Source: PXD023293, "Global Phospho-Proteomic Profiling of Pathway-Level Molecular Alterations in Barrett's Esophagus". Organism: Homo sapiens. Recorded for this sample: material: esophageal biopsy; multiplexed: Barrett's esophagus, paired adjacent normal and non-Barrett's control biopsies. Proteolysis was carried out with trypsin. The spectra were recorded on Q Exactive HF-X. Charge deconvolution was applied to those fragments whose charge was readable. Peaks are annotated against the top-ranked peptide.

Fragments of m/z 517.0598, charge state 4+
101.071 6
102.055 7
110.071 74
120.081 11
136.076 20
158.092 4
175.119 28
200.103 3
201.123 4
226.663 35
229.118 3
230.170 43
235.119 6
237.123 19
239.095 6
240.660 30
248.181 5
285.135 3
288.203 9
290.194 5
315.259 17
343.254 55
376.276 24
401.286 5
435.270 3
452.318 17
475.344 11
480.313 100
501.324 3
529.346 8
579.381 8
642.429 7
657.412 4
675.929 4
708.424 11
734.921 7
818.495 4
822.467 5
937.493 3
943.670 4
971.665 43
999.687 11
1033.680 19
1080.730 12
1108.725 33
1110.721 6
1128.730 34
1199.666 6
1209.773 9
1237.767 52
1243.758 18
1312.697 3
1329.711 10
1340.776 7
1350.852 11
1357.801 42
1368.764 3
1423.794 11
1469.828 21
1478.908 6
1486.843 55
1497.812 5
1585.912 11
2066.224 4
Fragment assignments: [(175.119, "y1 +R"), (288.203, "y2 +L"), (401.286, "y3 +L"), (529.346, "y4 +Q"), (642.429, "y5 +L"), (999.687, "y6 +K[+229.1629]"), (1128.730, "y7 +E"), (1243.758, "y8 +D"), (1357.801, "y9 +N"), (1486.843, "y10 +E"), (1585.912, "y11 +V"), (343.254, "b1 +[+229.1629]-L"), (480.313, "b2 +H"), (240.660, "b2(2+)"), (579.381, "b3 +V"), (290.194, "b3(2+)"), (708.424, "b4 +E"), (822.467, "b5 +N"), (937.493, "b6 +D"), (1423.794, "b8 +EK[+229.1629]"), (158.092, "y1-NH3"), (1110.721, "y7-H2O"), (1340.776, "y9-NH3"), (1469.828, "y10-NH3"), (734.921, "y10-H2O(2+)"), (315.259, "a1"), (452.318, "a2"), (201.123, "int. VE-CO"), (229.118, "int. VE"), (101.071, "immonium Q"), (102.055, "immonium E"), (110.071, "immonium H"), (230.170, "tag ion")]
Top hit: [+229.1629]-LHVENDEK[+229.1629]LQLLR, confident
PTMs: a TMT 6/10/11-plex tag on the N-terminus and a TMT 6/10/11-plex tag on K8 | Elemental formula: C86[13C]8H159N23[15N]2O26 | Precursor mass error: +0.2 ppm | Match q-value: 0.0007 | Protein: RB1-inducible coiled-coil protein 1 (RB1CC1, Q8TDY2) | Location: 965-977 | Stretches of unproven order: none